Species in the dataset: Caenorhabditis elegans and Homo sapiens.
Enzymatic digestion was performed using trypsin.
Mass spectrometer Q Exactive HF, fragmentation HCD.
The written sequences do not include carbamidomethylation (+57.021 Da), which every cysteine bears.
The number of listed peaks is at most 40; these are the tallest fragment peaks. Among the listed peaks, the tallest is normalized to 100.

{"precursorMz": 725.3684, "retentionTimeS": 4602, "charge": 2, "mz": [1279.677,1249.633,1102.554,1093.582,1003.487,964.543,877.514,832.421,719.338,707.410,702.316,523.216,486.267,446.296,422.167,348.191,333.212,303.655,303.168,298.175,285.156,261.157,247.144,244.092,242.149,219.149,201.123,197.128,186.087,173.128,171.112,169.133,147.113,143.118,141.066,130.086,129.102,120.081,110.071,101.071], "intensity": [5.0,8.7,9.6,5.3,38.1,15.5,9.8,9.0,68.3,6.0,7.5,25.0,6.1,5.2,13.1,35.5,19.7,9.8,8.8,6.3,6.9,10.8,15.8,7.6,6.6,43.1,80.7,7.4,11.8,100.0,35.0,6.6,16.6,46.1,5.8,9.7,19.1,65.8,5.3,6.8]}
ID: TVFVGNLPVTCN[+0.9840]K (0.99)
Formula: C64H104N16O20S
Monoisotopic mass: 1448.7334 Da
Precursor mass error: -7.7 ppm
Bonds covered: 8 of 12
Source protein: RNA-binding protein 34 (RBM34, P42696)
Residues: 186-198
Observed mass: 1448.722 Da
Annotated peaks: 147.113 = y1, 422.167 = y3, 523.216 = y4, 719.338 = y6, 832.421 = y7, 1003.487 = y9, 1102.554 = y10, 201.123 = b2, 348.191 = b3, 129.102 = y1-H2O, 130.086 = y1-NH3, 702.316 = y6-NH3, 486.267 = b5-H2O, 173.128 = a2, 169.133 = PV-CO internal, 197.128 = PV internal, 219.149 = VF-CO internal, 247.144 = VF internal, 285.156 = GNL internal, 298.175 = PVT internal, 120.081 = imm(F)